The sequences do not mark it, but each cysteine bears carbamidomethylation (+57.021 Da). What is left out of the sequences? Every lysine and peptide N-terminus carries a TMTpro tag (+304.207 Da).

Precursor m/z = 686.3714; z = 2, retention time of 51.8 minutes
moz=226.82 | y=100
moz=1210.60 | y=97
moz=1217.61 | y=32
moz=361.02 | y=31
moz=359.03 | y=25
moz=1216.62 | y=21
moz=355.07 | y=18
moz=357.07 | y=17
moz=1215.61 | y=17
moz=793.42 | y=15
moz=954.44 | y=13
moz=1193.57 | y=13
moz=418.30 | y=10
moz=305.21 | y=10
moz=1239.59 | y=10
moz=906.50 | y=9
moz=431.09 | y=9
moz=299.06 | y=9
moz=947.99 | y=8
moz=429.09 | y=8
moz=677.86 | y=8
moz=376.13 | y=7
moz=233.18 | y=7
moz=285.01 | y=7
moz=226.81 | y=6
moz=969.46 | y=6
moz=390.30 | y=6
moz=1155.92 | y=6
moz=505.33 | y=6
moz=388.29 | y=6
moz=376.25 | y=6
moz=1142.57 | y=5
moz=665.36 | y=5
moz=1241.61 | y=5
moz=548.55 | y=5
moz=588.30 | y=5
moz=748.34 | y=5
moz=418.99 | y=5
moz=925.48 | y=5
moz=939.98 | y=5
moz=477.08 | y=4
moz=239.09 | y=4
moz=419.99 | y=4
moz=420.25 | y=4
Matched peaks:
954.44,y7+
418.30,b1+ +L
505.33,b2+ +S
665.36,b3+ +C
793.42,b4+ +Q
906.50,b5+ +L
390.30,a1+
677.86,p-NH3++
305.21,intact tag
Possible peptides: {"LSCQLYQR": "probable, 90%"}
Molecular formula: C53[13C]7H99N15[15N]2O17S
Explained intensity: 14%
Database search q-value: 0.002
Measured neutral mass: 1370.728 Da
Residues the ladder does not order: Y6-R8

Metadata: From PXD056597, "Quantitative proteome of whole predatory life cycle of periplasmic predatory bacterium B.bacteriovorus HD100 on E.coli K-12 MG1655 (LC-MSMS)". Sample from Bdellovibrio bacteriovorus HD100. Experimental condition: strain: HD100 and K-12 MG1655; material: cell pellet; genotype: wild type; medium: Ca/HEPES buffer. Proteolytic enzyme: trypsin. Mass spectrometer used: Orbitrap Fusion Lumos.